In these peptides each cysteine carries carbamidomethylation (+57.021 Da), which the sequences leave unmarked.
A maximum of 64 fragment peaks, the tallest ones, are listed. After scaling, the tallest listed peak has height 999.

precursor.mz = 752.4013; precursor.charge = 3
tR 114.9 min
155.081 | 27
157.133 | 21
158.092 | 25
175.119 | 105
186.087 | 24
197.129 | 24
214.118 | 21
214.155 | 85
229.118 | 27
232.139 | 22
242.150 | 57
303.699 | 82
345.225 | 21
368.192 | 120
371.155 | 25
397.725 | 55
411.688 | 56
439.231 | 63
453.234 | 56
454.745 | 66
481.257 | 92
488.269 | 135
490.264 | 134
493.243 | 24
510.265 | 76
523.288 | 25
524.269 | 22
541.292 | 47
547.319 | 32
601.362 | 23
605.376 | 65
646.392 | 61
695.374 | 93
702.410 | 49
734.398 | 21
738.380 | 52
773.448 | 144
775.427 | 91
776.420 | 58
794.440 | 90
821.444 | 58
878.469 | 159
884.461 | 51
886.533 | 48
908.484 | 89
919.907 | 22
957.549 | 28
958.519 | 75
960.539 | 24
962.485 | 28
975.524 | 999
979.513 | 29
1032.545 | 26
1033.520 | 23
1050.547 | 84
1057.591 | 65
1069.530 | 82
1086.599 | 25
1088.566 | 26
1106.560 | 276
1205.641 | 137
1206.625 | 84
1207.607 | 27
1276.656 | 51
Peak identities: 155.081 (int(PG)), 158.092 (y1-NH3), 175.119 (y1), 186.087 (int(NA)), 214.118 (int(VN)), 214.155 (a2), 229.118 (int(LD)), 232.139 (y2), 242.150 (b2), 345.225 (y3), 368.192 (int(PGVN)), 371.155 (int(PGSE)), 439.231 (int(PGVNA)), 453.234 (b4-NH3), 488.269 (y9²⁺), 510.265 (int(PGVNAA)), 523.288 (b5-H2O), 524.269 (b5-NH3), 541.292 (b5), 605.376 (y5), 695.374 (b7), 776.420 (b8-H2O), 794.440 (b8), 821.444 (y7), 878.469 (y8), 884.461 (y18-H2O²⁺), 908.484 (b9), 962.485 (b10-NH3), 975.524 (y9), 979.513 (b10), 1032.545 (b11-H2O), 1033.520 (b11-NH3), 1050.547 (b11), 1088.566 (y10-H2O), 1106.560 (y10), 1205.641 (y11), 1276.656 (y12)
Assignment: QILDAPGVNAAVMPGSEFLLGR (99%)
Modifications: none
Formula: C100H163N27O30S
Calculated mass: 2254.1780 Da
Precursor error: +1.8 ppm
Intensity explained: 69%
Bond coverage: 15 of 21
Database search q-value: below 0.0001
Protein match: Urocanate reductase (urdA, Q8DW88)
Location: 124-145
Organism: Streptococcus mutans
Precursor neutral mass: 2254.182 Da
Order taken from the database: Q1-I2, L3-A5, P6-G7, S16-E17, F18-L19

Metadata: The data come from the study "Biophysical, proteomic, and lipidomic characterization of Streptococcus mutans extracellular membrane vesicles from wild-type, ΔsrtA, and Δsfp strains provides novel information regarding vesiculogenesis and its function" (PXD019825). Origin (species): Streptococcus mutans serotype C. Sample details: material: cytoplasmic membrane; medium: Terleckyj defined medium; genotype: srtA deletion. Enzymatic digestion was performed using trypsin. Mass spectrometer: Q Exactive HF.